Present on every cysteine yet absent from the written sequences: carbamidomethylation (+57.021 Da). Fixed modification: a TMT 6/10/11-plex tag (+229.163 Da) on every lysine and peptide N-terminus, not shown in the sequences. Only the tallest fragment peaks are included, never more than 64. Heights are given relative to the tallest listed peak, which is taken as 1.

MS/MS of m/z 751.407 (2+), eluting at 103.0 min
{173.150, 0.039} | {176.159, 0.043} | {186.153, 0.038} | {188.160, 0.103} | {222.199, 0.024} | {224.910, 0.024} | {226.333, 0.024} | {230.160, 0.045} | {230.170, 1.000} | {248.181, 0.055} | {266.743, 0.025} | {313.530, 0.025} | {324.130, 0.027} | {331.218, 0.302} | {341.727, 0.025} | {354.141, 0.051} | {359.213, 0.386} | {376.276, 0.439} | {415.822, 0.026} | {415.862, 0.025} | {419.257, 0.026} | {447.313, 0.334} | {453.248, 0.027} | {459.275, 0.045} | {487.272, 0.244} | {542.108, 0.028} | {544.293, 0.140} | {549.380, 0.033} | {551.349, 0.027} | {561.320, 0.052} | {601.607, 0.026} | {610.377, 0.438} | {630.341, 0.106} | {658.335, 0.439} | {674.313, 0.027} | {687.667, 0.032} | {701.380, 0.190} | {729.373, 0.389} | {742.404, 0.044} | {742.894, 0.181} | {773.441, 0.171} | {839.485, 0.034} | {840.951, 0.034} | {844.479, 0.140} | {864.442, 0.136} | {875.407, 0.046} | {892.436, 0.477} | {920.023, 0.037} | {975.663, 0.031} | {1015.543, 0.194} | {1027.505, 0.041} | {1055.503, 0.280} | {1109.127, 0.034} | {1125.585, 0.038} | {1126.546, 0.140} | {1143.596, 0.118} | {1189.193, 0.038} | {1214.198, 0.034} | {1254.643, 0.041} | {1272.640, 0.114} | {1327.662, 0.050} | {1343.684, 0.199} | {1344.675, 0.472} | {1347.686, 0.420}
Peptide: EQGNAYYAK, probability 99%
PTMs: only the fixed ones; Chemical formula: C62[13C]8H106N14[15N]2O20; Explained intensity: 72%; Bonds covered: 8 of 8; From protein: DnaJ homolog subfamily C member 7 (DNAJC7, Q99615); Observed mass: 1500.799 Da; Residues whose order the peaks leave open: none
Assigned peaks: 376.276 [y1]; 447.313 [y2]; 610.377 [y3]; 773.441 [y4]; 844.479 [y5]; 1015.543 [y7]; 1143.596 [y8]; 359.213 [b1]; 487.272 [b2]; 544.293 [b3]; 658.335 [b4]; 729.373 [b5]; 892.436 [b6]; 1055.503 [b7]; 1126.546 [b8]; 875.407 [b6-NH3]; 331.218 [a1]; 459.275 [a2]; 630.341 [a4]; 701.380 [a5]; 864.442 [a6]; 1027.505 [a7]; 742.404 [precursor-H2O++]; 742.894 [precursor-NH3++]; 230.170 [whole tag]

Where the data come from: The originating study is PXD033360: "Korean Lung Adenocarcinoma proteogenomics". Sample species: Homo sapiens. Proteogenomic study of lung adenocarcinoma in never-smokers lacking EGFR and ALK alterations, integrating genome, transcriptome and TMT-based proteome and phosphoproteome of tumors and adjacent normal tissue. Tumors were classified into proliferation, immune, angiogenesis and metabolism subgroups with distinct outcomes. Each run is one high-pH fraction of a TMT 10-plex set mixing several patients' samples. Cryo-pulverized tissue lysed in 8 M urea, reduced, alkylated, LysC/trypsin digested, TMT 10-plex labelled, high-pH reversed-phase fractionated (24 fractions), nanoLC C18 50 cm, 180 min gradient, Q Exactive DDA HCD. The sample: material: lung tissue; clinical group: never-smoker lung adenocarcinoma without EGFR or ALK alteration; extract: tryptic peptides, high-pH reversed-phase fraction, global proteome; fraction: 9. The protein sample was treated with trypsin for digestion. Fragmentation by HCD; spectra measured on Q Exactive.